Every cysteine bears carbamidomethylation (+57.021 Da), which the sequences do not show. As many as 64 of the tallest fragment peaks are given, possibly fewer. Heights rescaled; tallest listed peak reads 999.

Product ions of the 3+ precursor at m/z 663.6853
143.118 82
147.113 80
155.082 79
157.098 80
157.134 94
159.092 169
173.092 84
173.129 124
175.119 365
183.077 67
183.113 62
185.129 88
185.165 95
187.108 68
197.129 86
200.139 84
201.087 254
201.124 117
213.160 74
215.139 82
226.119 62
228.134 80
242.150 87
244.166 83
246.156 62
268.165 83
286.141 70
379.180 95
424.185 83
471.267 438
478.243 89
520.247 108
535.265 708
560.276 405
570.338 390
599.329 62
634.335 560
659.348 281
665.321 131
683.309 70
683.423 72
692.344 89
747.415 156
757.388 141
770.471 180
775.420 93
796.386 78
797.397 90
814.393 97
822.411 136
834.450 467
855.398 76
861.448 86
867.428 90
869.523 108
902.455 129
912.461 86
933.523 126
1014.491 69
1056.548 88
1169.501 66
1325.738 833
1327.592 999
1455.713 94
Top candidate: EAIGDTNIAK[Carbamyl]VSIVGVGM[Oxidation]R (confidence 0.90)
Modified residues: carbamylation on K10 and oxidation on M18 | Elemental formula: C83H145N25O29S | Monoisotopic mass: 1988.0361 Da | Explained intensity: 41% | Backbone bonds with an ion: 10 of 18 | Taxon: Pseudomonas aeruginosa | Observed mass: 1988.034 Da
Matched peaks: 173.092: a2; 175.119: y1; 183.077: b2-H2O; 201.087: b2; 242.150: internal-AIG; 286.141: internal-IGD; 379.180: y3; 471.267: y5-CH4SO; 478.243: y4; 535.265: y5; 570.338: y6-CH4SO; 634.335: y6; 683.423: y7-CH4SO; 747.415: y7; 796.386: b8-H2O; 814.393: b8; 834.450: y8; 867.428: b9-H2O; 869.523: y9-CH4SO; 933.523: y9

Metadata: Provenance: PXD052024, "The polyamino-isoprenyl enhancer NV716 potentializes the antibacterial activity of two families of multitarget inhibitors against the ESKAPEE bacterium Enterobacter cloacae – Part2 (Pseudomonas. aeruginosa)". The sample derives from Pseudomonas aeruginosa BWHPSA046. Sample conditions: strain: PAO1; material: total cell lysate; extract: streptavidin enrichment of desthiobiotin-clicked proteins. Proteolysis: trypsin. Source instrument: Q Exactive Plus. Charge deconvolution was applied to those fragments whose charge was readable.